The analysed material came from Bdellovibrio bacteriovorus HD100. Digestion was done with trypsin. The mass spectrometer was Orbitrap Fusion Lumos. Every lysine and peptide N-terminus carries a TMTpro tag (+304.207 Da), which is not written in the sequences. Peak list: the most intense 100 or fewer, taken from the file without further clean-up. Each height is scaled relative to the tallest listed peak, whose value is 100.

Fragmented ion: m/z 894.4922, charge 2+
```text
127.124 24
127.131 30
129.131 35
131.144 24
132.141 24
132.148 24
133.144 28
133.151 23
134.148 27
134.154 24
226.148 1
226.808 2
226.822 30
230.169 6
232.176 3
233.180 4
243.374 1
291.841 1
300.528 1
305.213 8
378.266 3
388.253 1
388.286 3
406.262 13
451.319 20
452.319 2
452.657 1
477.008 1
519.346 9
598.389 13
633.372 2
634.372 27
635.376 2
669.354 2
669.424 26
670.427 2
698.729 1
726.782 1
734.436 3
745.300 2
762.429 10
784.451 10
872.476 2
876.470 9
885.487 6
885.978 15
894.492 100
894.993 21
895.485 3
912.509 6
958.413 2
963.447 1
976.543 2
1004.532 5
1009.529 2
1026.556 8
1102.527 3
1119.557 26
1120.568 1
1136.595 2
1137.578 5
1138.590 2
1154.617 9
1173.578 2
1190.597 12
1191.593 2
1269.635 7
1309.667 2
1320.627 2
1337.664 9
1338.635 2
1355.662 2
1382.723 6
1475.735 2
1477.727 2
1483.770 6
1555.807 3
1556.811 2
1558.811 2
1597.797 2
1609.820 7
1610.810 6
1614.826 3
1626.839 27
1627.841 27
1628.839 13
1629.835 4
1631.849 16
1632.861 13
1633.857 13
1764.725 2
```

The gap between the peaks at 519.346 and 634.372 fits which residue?
The spacing comes out at 115.026. That corresponds to aspartate (D), residue mass 115.027.

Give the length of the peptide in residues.
10 residues.

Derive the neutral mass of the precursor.
1786.970 Da [(m/z − 1.00728) × 2].

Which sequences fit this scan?
TLDQNQDAFK
ID confidence: 0.99
Other contenders: n/a

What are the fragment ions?
451.319 y1, 598.389 y2, 669.424 y3, 784.451 y4, 912.509 y5, 1026.556 y6, 1154.617 y7, 1269.635 y8, 1382.723 y9, 406.262 b1, 519.346 b2, 634.372 b3, 762.429 b4, 876.470 b5, 1004.532 b6, 1119.557 b7, 1190.597 b8, 1337.664 b9, 1009.529 y6-NH3, 1136.595 y7-H2O, 1137.578 y7-NH3, 1102.527 b7-NH3, 1173.578 b8-NH3, 1320.627 b9-NH3, 378.266 a1, 734.436 a4, 976.543 a6, 1309.667 a9, 885.487 prec-H2O²⁺, 885.978 prec-NH3²⁺, 894.492 prec²⁺, 305.213 whole tag, 127.124 reporter ion, 127.131 reporter ion, 129.131 reporter ion, 131.144 reporter ion, 132.141 reporter ion, 132.148 reporter ion, 133.144 reporter ion, 133.151 reporter ion, 134.148 reporter ion, 134.154 reporter ion, 452.319 y1 13C, 635.376 b3 13C, 670.427 y3 13C, 894.993 prec²⁺ 13C, 1120.568 b7 13C, 1138.590 y7-NH3 13C, 1191.593 b8 13C

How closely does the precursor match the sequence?
Calc. m/z 894.4928, error -0.7 ppm.

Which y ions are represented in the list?
y1, y2, y3, y4, y5, y6, y7, y8 and y9.